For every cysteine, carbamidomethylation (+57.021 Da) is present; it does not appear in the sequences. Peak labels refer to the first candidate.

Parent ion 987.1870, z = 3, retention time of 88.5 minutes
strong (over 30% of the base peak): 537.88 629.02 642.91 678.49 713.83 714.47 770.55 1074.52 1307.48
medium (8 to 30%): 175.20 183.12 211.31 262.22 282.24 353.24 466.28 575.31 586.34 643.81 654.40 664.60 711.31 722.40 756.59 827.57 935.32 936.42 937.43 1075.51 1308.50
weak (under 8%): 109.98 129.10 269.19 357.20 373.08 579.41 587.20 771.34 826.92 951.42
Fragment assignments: 713.83: b14^2+ or b20^3+, 678.49: b13^2+, 770.55: b15^2+, 1307.48: y11, 642.91: b12^2+, 537.88: b10^2+, 1074.52: b10, 1308.50: y11 M+1, 654.40: y11^2+, 1075.51: b10 M+1, 586.34: b11^2+, 722.40: y6, 262.22: y2, 935.32: y8 or y25^3+, 711.31: b7, 575.31: y5, 937.43: b9, 175.20: y1, 373.08: y3-18, 826.92: b16^2+, 129.10: a2, 357.20: a4, 109.98: H immonium
Best candidate: VGVEAVRPEHPLAALLPCDNVFAIESR (confidence 0.99)
Modified residues: only the fixed ones
Error: +0.2 ppm
Cleavages seen: 12 of 26
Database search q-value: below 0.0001
Precursor neutral mass: 2958.539 Da
Residues whose order the peaks leave open: V1-R7, P8-E9, A14-L15, P17-V21, A23-E25

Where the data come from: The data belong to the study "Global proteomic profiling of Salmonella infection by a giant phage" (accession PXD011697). The specimen is from Salmonella phage SPN3US. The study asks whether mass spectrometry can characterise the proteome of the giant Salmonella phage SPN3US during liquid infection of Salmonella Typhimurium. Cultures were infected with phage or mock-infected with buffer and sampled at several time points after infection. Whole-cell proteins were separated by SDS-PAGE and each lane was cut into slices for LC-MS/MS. Conditions of this sample: material: cells; medium: M9CA medium with glucose. The digestion used trypsin. These spectra were measured on Orbitrap Fusion Lumos. Expect fragment mass errors of up to 0.5 m/z.